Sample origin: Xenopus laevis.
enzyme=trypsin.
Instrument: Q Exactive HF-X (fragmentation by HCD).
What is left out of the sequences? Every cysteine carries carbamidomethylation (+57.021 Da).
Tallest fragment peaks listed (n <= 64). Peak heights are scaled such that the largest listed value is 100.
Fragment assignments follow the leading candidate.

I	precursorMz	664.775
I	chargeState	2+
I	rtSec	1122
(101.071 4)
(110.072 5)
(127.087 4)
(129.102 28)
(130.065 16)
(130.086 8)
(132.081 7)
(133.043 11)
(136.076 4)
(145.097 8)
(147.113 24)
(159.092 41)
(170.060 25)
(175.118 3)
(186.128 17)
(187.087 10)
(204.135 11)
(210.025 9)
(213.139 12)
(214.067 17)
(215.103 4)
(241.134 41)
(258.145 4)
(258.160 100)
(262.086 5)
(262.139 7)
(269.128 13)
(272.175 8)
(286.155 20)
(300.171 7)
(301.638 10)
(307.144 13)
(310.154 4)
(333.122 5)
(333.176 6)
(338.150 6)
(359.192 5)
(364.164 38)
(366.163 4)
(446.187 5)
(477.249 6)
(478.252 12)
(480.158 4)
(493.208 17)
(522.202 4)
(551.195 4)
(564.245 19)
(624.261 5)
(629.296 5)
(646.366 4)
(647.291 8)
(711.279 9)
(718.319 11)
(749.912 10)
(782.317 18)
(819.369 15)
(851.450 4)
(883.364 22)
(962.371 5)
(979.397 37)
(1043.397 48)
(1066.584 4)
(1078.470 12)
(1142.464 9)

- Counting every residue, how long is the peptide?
  Residue count: 11.

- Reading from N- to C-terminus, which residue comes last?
  Residue: lysine (K).

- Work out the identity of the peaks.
  129.10 -> y1-H2O, 130.09 -> y1-NH3, 133.04 -> imm(C(cam)), 147.11 -> y1, 159.09 -> imm(W), 204.14 -> y2, 258.16 -> a2, 262.09 -> int(CT), 286.16 -> b2, 333.12 -> int(CTA), 333.18 -> y3, 446.19 -> b3, 480.16 -> int(CTAM[Oxidation]), 493.21 -> y4, 522.20 -> y9++, 564.25 -> y5, 711.28 -> y6, 718.32 -> y7-CH4SO, 782.32 -> y7, 819.37 -> y8-CH4SO, 883.36 -> y8, 979.40 -> y9-CH4SO, 1043.40 -> y9, 1078.47 -> y10-CH4SO, 1142.46 -> y10

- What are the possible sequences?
  WVCTAM[Oxidation]ACEGK (confidence 0.99)

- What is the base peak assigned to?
  The peak at m/z 258.160 is a2: the first 2 residues (WV), charge 1+, minus CO.

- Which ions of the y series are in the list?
  y1, y2, y3, y4, y5, y6, y7, y8, y9 and y10.